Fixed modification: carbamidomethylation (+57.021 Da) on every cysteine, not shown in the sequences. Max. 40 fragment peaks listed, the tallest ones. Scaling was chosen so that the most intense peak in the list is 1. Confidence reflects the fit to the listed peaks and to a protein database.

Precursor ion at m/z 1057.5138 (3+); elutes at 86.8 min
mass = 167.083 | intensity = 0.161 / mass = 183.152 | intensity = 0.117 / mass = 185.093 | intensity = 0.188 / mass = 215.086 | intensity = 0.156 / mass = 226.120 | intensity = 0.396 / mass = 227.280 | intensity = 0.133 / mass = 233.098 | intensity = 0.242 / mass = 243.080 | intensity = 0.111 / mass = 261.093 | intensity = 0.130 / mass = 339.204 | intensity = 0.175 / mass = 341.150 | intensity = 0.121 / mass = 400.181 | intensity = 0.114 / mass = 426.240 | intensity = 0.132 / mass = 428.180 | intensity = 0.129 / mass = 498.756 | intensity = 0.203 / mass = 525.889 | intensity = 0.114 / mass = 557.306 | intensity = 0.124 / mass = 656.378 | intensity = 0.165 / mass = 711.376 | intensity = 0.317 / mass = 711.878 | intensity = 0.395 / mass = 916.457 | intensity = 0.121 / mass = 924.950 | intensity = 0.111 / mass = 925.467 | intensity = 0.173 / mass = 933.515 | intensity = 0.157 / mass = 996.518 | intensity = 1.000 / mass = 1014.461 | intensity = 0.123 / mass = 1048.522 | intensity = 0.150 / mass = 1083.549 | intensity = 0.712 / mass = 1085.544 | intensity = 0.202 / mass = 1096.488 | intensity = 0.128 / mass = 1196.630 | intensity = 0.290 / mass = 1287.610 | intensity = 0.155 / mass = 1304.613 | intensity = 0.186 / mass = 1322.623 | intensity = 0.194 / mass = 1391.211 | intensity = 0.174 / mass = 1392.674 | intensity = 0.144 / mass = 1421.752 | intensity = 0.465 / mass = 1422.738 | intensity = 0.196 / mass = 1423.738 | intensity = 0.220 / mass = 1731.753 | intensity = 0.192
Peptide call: EMEPLGWIHTQPNESPQLSPQDVTTHAK (strong)
Formula: C138H212N38O46S
Calculated mass: 3169.5139 Da
Share of listed intensity explained: 72%
Cleavages seen: 9 of 27
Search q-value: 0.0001
From protein: Pre-mRNA-processing-splicing factor 8 (PRPF8, Q6P2Q9)
Protein positions: 2171-2198
Observed mass: 3169.520 Da
Order not fixed by the main ion series: E1-M2, P4-Q11, P12-S15, P16-Q17, P20-D22, T24-K28
Ion assignments: y5+ at 557.306, y6+ +V at 656.378, y9+ +PQD at 996.518, y9++ at 498.756, y10+ +S at 1083.549, y11+ +L at 1196.630, y13+ +PQ at 1421.752, y13++ at 711.376, y17++ at 924.950, y25++ at 1391.211, b2+ +EM at 261.093, b11+ at 1322.623, y17-NH3++ at 916.457, b2-H2O+ at 243.080, b11-H2O+ at 1304.613, a2+ at 233.098, int. SP-H2O at 167.083, int. SP at 185.093, int. QP at 226.120, int. PQL at 339.204, int. PNE at 341.150, int. SPQL at 426.240, int. PNES at 428.180, y13++ M+1 at 711.878

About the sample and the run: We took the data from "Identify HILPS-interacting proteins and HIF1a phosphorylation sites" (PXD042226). The analysed material came from Homo sapiens. Conditions of this sample: material: RNA pull-down eluate; treatment: bait: biotinylated sense HILPS RNA. Protein cleavage by trypsin. How were the spectra acquired? On Q Exactive, using HCD.